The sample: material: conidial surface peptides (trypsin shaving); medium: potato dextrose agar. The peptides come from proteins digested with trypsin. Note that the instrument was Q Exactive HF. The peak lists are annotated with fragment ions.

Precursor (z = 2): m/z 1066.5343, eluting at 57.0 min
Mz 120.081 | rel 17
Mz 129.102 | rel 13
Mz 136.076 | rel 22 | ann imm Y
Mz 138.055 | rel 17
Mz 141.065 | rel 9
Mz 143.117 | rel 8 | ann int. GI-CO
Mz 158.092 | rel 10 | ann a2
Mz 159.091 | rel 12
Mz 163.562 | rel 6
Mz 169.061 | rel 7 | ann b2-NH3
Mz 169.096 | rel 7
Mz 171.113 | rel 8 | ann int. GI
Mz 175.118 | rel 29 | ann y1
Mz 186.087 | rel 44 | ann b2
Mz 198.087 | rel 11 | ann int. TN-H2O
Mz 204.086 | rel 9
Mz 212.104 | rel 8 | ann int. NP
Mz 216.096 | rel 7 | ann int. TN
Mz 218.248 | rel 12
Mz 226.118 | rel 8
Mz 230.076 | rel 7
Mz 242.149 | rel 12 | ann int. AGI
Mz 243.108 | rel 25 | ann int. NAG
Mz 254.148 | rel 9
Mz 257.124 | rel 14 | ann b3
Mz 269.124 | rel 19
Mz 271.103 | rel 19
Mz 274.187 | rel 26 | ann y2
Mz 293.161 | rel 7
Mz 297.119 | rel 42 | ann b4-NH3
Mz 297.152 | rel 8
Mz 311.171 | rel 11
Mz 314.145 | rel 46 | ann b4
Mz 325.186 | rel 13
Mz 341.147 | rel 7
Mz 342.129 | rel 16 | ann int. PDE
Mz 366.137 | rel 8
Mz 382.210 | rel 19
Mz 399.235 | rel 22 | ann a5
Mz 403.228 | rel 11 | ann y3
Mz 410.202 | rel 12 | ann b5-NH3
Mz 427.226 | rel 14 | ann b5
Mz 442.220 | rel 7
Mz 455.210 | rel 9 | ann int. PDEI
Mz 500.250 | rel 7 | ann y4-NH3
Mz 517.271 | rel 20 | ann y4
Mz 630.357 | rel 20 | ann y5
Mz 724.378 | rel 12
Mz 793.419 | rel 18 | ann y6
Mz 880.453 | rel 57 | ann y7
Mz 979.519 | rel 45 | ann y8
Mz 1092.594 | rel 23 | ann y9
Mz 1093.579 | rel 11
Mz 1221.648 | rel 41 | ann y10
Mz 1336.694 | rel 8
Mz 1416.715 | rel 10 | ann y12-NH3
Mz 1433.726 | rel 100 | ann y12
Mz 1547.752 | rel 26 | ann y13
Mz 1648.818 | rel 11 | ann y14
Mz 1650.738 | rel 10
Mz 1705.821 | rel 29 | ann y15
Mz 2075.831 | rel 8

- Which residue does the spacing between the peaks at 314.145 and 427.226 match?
  Gap of 113.081 observed, consistent with residue mass 113.084 for leucine or isoleucine (L/I).

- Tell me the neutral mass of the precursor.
  2131.054 Da = 2 × (m/z − 1.00728).

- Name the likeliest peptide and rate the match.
  1. ANAGIGTNPDEIVSYINEVR 0.99